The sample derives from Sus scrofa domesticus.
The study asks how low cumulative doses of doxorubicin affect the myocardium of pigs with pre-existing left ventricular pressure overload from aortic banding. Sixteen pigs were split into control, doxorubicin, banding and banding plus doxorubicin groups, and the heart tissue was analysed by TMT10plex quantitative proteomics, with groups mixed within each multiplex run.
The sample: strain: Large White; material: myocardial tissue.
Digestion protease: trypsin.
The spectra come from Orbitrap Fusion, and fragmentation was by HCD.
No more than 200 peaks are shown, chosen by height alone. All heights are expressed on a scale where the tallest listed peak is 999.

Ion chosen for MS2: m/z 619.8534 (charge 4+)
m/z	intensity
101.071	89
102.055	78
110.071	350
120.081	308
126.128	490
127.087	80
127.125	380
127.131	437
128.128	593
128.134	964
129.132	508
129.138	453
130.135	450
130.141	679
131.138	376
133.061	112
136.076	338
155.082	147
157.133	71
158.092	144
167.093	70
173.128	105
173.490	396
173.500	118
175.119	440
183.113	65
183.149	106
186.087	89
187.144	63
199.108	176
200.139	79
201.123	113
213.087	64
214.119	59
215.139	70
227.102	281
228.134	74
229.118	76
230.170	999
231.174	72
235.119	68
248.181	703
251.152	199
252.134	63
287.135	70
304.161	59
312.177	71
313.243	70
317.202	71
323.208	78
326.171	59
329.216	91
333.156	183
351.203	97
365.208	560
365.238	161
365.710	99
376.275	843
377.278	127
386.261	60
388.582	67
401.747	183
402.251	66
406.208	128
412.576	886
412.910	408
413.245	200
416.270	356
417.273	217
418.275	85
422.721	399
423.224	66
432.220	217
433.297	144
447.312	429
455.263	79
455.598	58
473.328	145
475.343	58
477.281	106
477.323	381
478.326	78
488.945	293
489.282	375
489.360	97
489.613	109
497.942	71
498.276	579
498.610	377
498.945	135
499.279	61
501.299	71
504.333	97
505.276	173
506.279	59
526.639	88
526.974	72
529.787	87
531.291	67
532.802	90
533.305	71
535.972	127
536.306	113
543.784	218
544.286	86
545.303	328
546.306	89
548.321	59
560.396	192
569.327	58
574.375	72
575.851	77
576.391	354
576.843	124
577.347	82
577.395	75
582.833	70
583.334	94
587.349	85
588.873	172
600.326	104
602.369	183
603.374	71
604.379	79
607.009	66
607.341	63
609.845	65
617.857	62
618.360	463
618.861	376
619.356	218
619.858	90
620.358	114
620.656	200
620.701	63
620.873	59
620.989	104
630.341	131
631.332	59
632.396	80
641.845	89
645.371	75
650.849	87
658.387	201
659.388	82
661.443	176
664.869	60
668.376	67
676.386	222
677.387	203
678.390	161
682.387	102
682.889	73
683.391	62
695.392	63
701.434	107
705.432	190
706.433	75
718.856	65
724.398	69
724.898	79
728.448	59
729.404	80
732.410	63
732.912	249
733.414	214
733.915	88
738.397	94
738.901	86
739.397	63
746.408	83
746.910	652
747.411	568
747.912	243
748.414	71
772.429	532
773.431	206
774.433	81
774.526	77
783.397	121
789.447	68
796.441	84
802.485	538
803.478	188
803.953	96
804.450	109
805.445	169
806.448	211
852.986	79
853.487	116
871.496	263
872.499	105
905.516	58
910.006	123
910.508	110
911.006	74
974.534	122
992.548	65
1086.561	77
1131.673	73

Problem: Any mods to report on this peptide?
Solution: Yes, the peptide has a TMT 6/10/11-plex tag on the N-terminus and a TMT 6/10/11-plex tag on K4.

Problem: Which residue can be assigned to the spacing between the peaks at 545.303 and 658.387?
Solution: For a gap of 113.084, the match is leucine or isoleucine (L/I), with residue mass 113.084.

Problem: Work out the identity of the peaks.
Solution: 101.071 = Q immonium, 102.055 = E immonium, 126.128 = tag reporter, 127.125 = tag reporter, 127.131 = tag reporter, 128.128 = tag reporter, 128.134 = tag reporter, 129.132 = tag reporter, 129.138 = tag reporter, 130.135 = tag reporter, 130.141 = tag reporter, 131.138 = tag reporter, 136.076 = Y immonium, 158.092 = y1-NH3, 175.119 = y1, 230.170 = tag ion, 231.174 = tag ion 13C, 251.152 = b2++, 287.135 = y2-NH3, 304.161 = y2, 412.576 = b6+++, 412.910 = b6+++ 13C, 413.245 = b6+++ 13C2, 432.220 = y3, 455.263 = b7+++, 455.598 = b7+++ 13C, 498.276 = b8+++, 498.610 = b8+++ 13C, 498.945 = b8+++ 13C2, 499.279 = b8+++ 13C3, 501.299 = b2, 535.972 = b9+++, 536.306 = b9+++ 13C, 545.303 = y4, 546.306 = y4 13C, 607.009 = b11+++, 607.341 = b11+++ 13C, 609.845 = b6-NH3++, 658.387 = y5, 659.388 = y5 13C, 682.387 = b7++, 682.889 = b7++ 13C, 683.391 = b7++ 13C2, 738.397 = b8-NH3++, 738.901 = b8-NH3++ 13C, 739.397 = b8-NH3++ 13C2, 746.910 = b8++, 747.411 = b8++ 13C, 747.912 = b8++ 13C2, 748.414 = b8++ 13C3, 772.429 = y6, 773.431 = y6 13C, 774.433 = y6 13C2, 852.986 = b10++, 853.487 = y7-H2O, 871.496 = y7, 872.499 = y7 13C, 910.006 = b11++, 910.508 = b11++ 13C, 911.006 = b11++ 13C2

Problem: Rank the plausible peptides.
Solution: (tmt)-RDYK(tmt)VDQEIVNIIQER
ID confidence: confident
Alternative assignments: n/a

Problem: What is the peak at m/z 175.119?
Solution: Identity of m/z 175.119: y1 - the last residue (R), charge 1+.

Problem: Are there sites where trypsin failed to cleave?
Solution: Yes, 2; the enzyme did not cut after R1 and K4.

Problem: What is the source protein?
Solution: NADH dehydrogenase [ubiquinone] 1 beta subcomplex subunit 10 (A0A8D0R7A9), residues 217 to 232; the same sequence is also encoded elsewhere (other genes: 2).